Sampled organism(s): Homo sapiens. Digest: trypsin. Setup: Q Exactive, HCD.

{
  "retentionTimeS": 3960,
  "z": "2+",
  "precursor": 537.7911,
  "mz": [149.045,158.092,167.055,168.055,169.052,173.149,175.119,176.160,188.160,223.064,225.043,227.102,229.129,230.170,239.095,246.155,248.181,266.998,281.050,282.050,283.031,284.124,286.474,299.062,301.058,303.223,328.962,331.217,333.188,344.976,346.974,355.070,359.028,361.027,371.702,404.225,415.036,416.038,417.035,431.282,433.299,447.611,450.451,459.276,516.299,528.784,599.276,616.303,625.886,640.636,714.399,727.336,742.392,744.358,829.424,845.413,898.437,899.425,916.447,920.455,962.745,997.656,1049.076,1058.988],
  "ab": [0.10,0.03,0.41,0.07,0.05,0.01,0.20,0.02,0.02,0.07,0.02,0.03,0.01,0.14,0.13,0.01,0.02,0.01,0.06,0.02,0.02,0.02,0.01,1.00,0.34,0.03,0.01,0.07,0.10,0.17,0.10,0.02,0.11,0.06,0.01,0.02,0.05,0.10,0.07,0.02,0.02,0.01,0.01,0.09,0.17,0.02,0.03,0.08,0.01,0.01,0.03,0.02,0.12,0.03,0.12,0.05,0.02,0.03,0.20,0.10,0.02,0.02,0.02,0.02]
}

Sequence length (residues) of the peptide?
8 residues in total.

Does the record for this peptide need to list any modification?
Yes, a TMT 6/10/11-plex tag on the N-terminus.

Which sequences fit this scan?
  [TMT6plex]-TQGPESAR: near certain, 99%

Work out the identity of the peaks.
158.092 (y1-NH3), 175.119 (y1), 229.129 (y2-NH3), 230.170 (cleaved tag), 246.155 (y2), 284.124 (GPE internal), 303.223 (a1), 331.217 (b1), 333.188 (y3), 431.282 (a2), 459.276 (b2), 516.299 (b3), 528.784 (prec-H2O++), 599.276 (y6-NH3), 616.303 (y6), 714.399 (a5), 727.336 (y7-NH3), 742.392 (b5), 744.358 (y7), 829.424 (b6)

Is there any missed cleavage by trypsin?
Missed cleavages: none.